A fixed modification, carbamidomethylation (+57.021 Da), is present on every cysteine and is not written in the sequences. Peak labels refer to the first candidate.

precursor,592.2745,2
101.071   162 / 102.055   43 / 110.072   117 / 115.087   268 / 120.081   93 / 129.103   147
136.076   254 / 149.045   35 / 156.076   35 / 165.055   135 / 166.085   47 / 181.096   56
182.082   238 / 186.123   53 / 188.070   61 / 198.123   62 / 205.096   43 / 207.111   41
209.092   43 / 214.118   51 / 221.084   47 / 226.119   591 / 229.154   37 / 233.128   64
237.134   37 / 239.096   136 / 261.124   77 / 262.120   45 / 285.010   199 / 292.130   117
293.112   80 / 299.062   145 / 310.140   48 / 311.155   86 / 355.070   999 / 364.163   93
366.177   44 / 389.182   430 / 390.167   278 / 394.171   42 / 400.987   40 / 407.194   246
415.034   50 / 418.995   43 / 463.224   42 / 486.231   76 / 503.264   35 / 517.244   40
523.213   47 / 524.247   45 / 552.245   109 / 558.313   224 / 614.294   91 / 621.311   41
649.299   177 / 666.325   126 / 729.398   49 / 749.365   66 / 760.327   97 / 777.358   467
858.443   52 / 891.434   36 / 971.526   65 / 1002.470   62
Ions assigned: [(182.082, "y1 +Y"), (310.140, "y2 +Q"), (407.194, "y3 +P"), (261.124, "b2 +YP"), (389.182, "b3 +Q"), (486.231, "b4 +P"), (649.299, "b5 +Y"), (777.358, "b6 +Q"), (1002.470, "b8 +PQ"), (292.130, "y2-H2O"), (293.112, "y2-NH3"), (390.167, "y3-NH3"), (517.244, "y4-H2O"), (760.327, "b6-NH3"), (233.128, "a2"), (749.365, "a6"), (614.294, "int. PQPYQ"), (101.071, "immonium Q"), (136.076, "immonium Y")]
Shortlist: {"YPQPYQPQY": "firm"}
Formula: C57H74N12O16
Calculated mass: 1182.5346 Da
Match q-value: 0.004
Source protein: Statherin (STATH, P02808)
Precursor neutral mass: 1182.534 Da
Order not shown by the fragments: Y1-P2

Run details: Organism(s): Homo sapiens. Digestion protease: chymotrypsin. Instrument of acquisition: Orbitrap Fusion Lumos.